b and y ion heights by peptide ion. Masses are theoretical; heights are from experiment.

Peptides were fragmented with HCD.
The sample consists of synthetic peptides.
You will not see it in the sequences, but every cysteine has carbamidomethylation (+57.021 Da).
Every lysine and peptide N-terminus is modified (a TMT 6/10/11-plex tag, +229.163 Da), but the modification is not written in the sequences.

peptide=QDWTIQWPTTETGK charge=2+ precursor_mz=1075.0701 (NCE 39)
358.229 28 b1; 376.276 19 y1; 433.297 28 y2;
473.256 100 b2; 534.345 32 y3; 659.335 31 b3;
663.387 13 y4; 760.383 54 b4; 764.435 14 y5;
865.483 7 y6; 873.467 28 b5; 962.536 69 y7;
1001.525 44 b6; 1148.615 15 y8; 1187.605 8 b7;
1276.673 4 y9; 1389.758 2 y10; 1490.805 1 y11

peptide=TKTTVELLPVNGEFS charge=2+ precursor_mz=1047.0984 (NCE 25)
253.118 4 y2; 553.225 9 y5; 616.387 15 b7^2;
672.929 77 b8^2; 721.455 12 b9^2; 749.346 100 y7;
770.989 29 b10^2; 828.011 20 b11^2; 856.522 13 b12^2;
862.430 13 y8; 921.043 76 b13^2; 989.640 6 b5;
994.577 36 b14^2; 1118.682 8 b6; 1231.766 19 b7;
1344.850 75 b8; 1540.971 5 b10

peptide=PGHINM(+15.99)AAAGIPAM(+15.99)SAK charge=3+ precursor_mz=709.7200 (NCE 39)
261.155 5 b3^2; 317.697 4 b4^2; 341.194 5 y4^2;
374.719 49 b5^2; 376.276 33 y1; 376.712 1 y5^2;
384.244 5 b2; 425.239 21 y6^2; 447.313 26 y2;
448.237 100 b6^2; 483.755 94 b7^2; 519.274 58 b8^2;
521.303 30 b3; 534.345 47 y3; 554.792 23 b9^2;
583.303 18 b10^2; 616.847 2 y11^2; 634.387 16 b4;
681.380 12 y4; 748.430 10 b5; 752.417 7 y5;
849.470 26 y6; 895.466 1 b6; 1037.540 1 b8;
1108.577 2 b9; 1165.599 5 b10

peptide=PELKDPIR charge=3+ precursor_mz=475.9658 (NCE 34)
175.119 15 y1; 385.256 54 y3; 456.266 3 b2;
463.807 3 b4^2; 485.816 3 y6^2; 521.321 100 b5^2;
569.847 3 b6^2; 626.389 5 b7^2

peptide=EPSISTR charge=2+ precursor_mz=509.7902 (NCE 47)
175.119 100 y1; 276.167 11 y2; 359.213 84 b1;
363.199 10 y3; 456.266 15 b2; 543.298 73 b3;
563.315 12 y5; 656.382 19 b4; 660.367 84 y6;
743.414 8 b5

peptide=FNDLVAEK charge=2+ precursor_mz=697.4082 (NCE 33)
376.276 46 y1; 377.239 24 b1; 491.282 13 b2;
505.318 21 y2; 509.293 5 y7^2; 576.355 50 y3;
606.308 100 b3; 675.424 28 y4; 719.393 31 b4;
788.508 47 y5; 818.461 27 b5; 889.498 11 b6;
903.535 6 y6; 1017.578 12 y7; 1018.541 17 b7

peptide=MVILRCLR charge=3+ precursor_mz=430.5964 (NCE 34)
175.119 39 y1; 224.620 2 y3^2; 288.203 9 y2;
302.671 3 y4^2; 359.213 5 y5^2; 361.211 30 b1;
415.755 4 y6^2; 421.778 27 b5^2; 448.234 35 y3;
460.279 100 b2; 465.289 18 y7^2; 501.793 23 b6^2;
558.335 16 b7^2; 573.363 45 b3; 686.447 5 b4

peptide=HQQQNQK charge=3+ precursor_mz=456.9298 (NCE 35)
184.118 6 b1^2; 248.147 43 b2^2; 312.177 62 b3^2;
367.229 100 b1; 376.206 16 b4^2; 376.276 69 y1;
433.228 14 b5^2; 495.288 56 b2; 504.334 41 y2;
618.377 49 y3; 623.346 33 b3; 746.436 15 y4;
751.405 9 b4

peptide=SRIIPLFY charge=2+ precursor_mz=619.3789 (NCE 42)
182.081 34 y1; 317.202 6 b1; 329.150 37 y2;
350.239 33 b4^2; 398.766 100 b5^2; 455.308 49 b6^2;
473.303 30 b2; 528.842 7 b7^2; 539.286 6 y4;
586.387 17 b3; 699.471 22 b4; 796.524 10 b5;
909.608 24 b6; 1056.677 3 b7